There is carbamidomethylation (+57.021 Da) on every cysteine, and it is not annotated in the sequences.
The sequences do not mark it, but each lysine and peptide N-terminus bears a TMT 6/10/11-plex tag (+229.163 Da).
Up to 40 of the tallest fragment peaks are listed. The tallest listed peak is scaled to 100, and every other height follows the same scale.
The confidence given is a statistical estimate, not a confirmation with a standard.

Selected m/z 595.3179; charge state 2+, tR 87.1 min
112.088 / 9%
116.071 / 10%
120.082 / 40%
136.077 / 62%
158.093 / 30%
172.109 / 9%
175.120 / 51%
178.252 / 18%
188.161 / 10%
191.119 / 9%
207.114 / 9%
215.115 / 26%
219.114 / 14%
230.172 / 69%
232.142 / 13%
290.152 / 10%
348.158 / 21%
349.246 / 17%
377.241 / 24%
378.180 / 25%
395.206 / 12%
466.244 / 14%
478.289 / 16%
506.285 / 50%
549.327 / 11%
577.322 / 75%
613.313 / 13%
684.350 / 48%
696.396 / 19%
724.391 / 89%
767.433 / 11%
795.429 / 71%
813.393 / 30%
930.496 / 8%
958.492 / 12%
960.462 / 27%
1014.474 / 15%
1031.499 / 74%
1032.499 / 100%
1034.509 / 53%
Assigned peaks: 112.088 R-NH3 immonium | 120.082 F immonium | 136.077 Y immonium | 158.093 y1-NH3 | 175.120 y1 | 191.119 internal-AF-CO | 215.115 y2-NH3 | 219.114 internal-AF | 230.172 tag ion | 232.142 y2 | 290.152 internal-AFA | 348.158 internal-EAF | 349.246 a1 | 377.241 b1 | 378.180 y3-NH3 | 395.206 y3 | 466.244 y4 | 478.289 a2 | 506.285 b2 | 549.327 a3 | 577.322 b3 | 613.313 y5 | 684.350 y6 | 696.396 a4 | 724.391 b4 | 767.433 a5 | 795.429 b5 | 813.393 y7 | 930.496 a6 | 958.492 b6
Peptide candidates: {"FEAFAYGR": 0.99}
Explained intensity: 73%; Bond coverage: 7 of 7; From protein: Lysine--tRNA ligase (lysS, B8FZE8); Residues: 395-402; Order taken from the database: none

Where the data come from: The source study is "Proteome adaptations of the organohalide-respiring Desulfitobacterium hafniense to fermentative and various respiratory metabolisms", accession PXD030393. Sample origin: Desulfitobacterium hafniense DCB-2. Sample conditions: strain: DCB-2; material: cells; extract: OFF-Gel peptide fraction; fraction: 08. Cleaved with trypsin. Fragment spectra were generated by HCD and measured on Orbitrap Fusion Lumos.